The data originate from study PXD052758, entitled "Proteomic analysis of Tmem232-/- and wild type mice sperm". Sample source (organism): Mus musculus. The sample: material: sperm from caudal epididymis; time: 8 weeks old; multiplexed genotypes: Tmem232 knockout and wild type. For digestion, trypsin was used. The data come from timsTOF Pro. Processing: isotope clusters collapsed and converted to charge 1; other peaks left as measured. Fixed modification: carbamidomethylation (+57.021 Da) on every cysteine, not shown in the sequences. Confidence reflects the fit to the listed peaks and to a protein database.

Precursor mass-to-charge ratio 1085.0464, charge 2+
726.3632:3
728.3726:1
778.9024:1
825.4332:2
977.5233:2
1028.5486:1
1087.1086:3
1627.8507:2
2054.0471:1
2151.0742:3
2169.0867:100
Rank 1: DTPLDAIVIHEVYEEGAAAR [high]
PTMs: none
Molecular formula: C95H149N25O33
Share of listed intensity explained: 92%
Backbone bonds with an ion: 5 of 19
Source protein: InaD-like protein (Patj, Q63ZW7)
Location: 1491-1510
Taxon: Mus musculus
Precursor neutral mass: 2168.078 Da
Residues whose order the peaks leave open: T2-D5, I9-R20
Peak assignments: 2169.0867: precursor, 726.3632: b7, 825.4332: b8, 1627.8507: y15, 2054.0471: y19, 778.9024: y14++